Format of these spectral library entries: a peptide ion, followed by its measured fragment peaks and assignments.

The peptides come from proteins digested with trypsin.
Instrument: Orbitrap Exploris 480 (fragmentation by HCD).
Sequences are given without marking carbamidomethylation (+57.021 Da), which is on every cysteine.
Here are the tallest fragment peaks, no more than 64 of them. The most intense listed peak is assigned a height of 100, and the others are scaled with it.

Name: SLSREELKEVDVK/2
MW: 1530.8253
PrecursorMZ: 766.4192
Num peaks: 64
101.0708 69
129.1021 61 y1-H2O
130.0858 23 y1-NH3
147.1126 70 y1
173.1282 76 a2
201.1230 42 b2
234.1447 68
240.0967 13
246.1808 97 y2
257.1238 22
260.1968 24
276.1362 12
329.1809 21
347.2273 15
361.2074 25 y3
405.1785 11
460.2744 25 y4
461.2725 47
536.7826 25 b9++
571.2950 16
571.7879 9
574.3618 12
586.3194 25 b10++
589.3159 12 y5
628.3358 10
636.3062 20
643.8317 97 b11++
648.3150 13
656.8320 28
657.3326 37
679.3676 39
684.3649 10 b12-H2O++
693.3662 55 b12++
702.3594 36
702.8755 13
720.3936 10
733.9051 85
745.4201 50
756.9020 10
757.4103 70 parent-H2O++
815.4240 30 b7
856.4578 13
873.4805 16
875.4774 13
876.4928 16
943.5185 26 b8
960.5119 41
989.5737 16
1071.5305 10
1072.5564 33 b9
1074.5519 45
1125.6106 10
1126.6217 22
1127.6439 12
1171.6270 27 b10
1185.5925 27
1202.6134 29
1207.6149 9
1255.6694 16
1271.6207 21
1272.6082 10
1286.6584 100 b11
1313.6533 9
1385.7122 18 b12
Reliability: very strong, 99%

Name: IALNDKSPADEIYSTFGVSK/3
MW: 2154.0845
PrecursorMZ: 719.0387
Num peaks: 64
101.0708 20
102.0548 19 immonium E
104.0527 11
120.0807 36 immonium F
129.1021 35 y1-H2O
136.0755 62 immonium Y
143.1177 13
147.1127 23 y1
157.1334 39 a2
171.1490 15
173.1282 58
175.1190 15
185.1282 57 b2
187.0715 16 int(AD)
199.1443 11
199.1798 18
201.1234 27
215.1389 16 int(EI-CO)
227.1754 11
229.1178 11
231.1166 14
234.1453 19 y2
243.1337 14 int(EI)
316.1497 20
390.2355 14 y4
532.8267 18
537.3091 13 y5
577.7896 27 b11++
634.3129 15
638.3514 20 y6
642.3723 12
687.3751 11
701.3657 12
702.3716 13
709.8669 11
710.3574 17
710.8681 12
725.3829 63 y7
741.4250 21
742.4149 14 b7
746.3718 11
772.3801 23
807.3593 13
854.5158 14
888.4469 100 y8
893.4494 15
942.4882 23
970.4468 15
977.4738 11 y18-NH3++
978.4834 15
985.9840 14 y18++
989.5470 12
1001.5286 16 y9
1021.5112 11 y19++
1025.5261 12 b10
1046.5842 14
1055.5424 15
1060.5769 12
1064.6478 52
1154.5702 45 b11
1210.5486 13
1267.6396 13
1413.6932 13 y13
1414.6766 11
Reliability: very strong, 99%

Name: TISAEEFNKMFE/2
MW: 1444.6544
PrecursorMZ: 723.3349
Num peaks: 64
101.0707 6
102.0547 6 immonium E
104.0526 5 immonium M
119.6190 4
120.0805 26 immonium F
129.1020 10
131.0813 4
136.0754 4
148.0600 11 y1
157.1331 12
159.0760 6
175.1202 4
183.1489 11
185.1281 31
187.1437 94 a2
199.1799 23
211.1434 11
215.1385 27 b2
227.1747 10
243.1448 4
256.1648 65
284.1598 5 b3-H2O
295.1280 15 y2
302.1703 7 b3
341.2544 10
355.1972 4 b4-H2O
369.2490 5
459.2668 11
538.2783 9
538.7802 21
554.2626 6 y4
595.3274 3
632.2897 4
645.3291 4
668.3092 8 y5
779.3559 6
806.3676 4
809.3988 4
815.3760 7 y6
830.4340 7
850.3983 9
865.4147 14
866.4165 20
902.4184 5
903.4248 8
919.3990 4
926.4075 4 y7-H2O
937.4046 14
944.4092 7 y7
949.4706 6
978.4975 4
979.4988 7
1073.4580 5 y8
1075.5529 36
1076.5542 100
1084.4741 7
1144.4940 4 y9
1151.5382 11 b10
1204.5808 4
1214.5052 4 y10-NH3
1217.5746 4
1218.5697 23
1231.5287 25 y10
1260.6758 5
Reliability: very strong, 99%